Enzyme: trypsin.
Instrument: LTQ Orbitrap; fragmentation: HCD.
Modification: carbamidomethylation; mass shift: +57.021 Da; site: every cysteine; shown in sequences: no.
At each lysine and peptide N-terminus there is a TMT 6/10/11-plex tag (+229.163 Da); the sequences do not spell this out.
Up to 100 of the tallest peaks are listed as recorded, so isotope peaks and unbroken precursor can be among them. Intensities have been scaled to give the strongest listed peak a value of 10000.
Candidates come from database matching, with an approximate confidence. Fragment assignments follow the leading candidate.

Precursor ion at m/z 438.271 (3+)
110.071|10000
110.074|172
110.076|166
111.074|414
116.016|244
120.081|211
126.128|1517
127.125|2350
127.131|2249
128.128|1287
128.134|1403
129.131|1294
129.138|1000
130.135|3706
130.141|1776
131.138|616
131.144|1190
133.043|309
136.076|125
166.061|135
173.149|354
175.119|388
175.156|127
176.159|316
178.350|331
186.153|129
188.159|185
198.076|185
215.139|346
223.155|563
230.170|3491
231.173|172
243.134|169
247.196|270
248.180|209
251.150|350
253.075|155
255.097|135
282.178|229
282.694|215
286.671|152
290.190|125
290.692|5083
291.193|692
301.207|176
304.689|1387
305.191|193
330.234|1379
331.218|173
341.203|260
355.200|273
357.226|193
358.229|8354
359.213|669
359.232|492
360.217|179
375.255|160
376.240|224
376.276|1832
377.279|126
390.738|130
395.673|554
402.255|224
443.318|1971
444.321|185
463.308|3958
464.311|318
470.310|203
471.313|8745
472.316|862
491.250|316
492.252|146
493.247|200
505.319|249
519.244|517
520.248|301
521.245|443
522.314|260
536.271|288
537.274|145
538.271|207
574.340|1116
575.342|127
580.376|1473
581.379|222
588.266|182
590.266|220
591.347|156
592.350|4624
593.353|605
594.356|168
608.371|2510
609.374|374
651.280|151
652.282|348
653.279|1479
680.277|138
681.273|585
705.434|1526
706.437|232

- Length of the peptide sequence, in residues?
  The peptide has 7 residues.

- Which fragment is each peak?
  376.276: y1+; 463.308: y2+; 592.350: y3+; 705.434: y4+; 358.229: b1+; 471.313: b2+; 608.371: b3+; 304.689: b3++; 223.155: y2-H2O++; 574.340: y3-H2O+; 591.347: b3-NH3+; 330.234: a1+; 443.318: a2+; 580.376: a3+; 215.139: internal IE-CO; 243.134: internal IE; 251.150: internal LH; 110.071: imm. H; 230.170: whole tag; 126.128: reporter ion; 127.125: reporter ion; 127.131: reporter ion; 128.128: reporter ion; 128.134: reporter ion; 129.131: reporter ion; 129.138: reporter ion; 130.135: reporter ion; 130.141: reporter ion; 131.138: reporter ion; 131.144: reporter ion; 111.074: imm. H 13C; 231.173: whole tag 13C; 305.191: b3++ 13C; 359.232: b1+ 13C; 377.279: y1+ 13C; 444.321: a2+ 13C; 464.311: y2+ 13C; 472.316: b2+ 13C; 575.342: y3-H2O+ 13C; 581.379: a3+ 13C; 593.353: y3+ 13C; 594.356: y3+ 13C2; 609.374: b3+ 13C; 706.437: y4+ 13C

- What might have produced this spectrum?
  QLHIESK (confidence 0.99)

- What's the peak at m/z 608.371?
  For m/z 608.371, the assignment is b3+: the first 3 residues (QLH), charge 1+.

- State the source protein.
  Casein kinase I isoform delta (CSNK1D, P48730, Homo sapiens), residues 48 to 54; the same sequence is also encoded elsewhere (other genes: 3).

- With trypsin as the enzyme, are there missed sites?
  None were missed.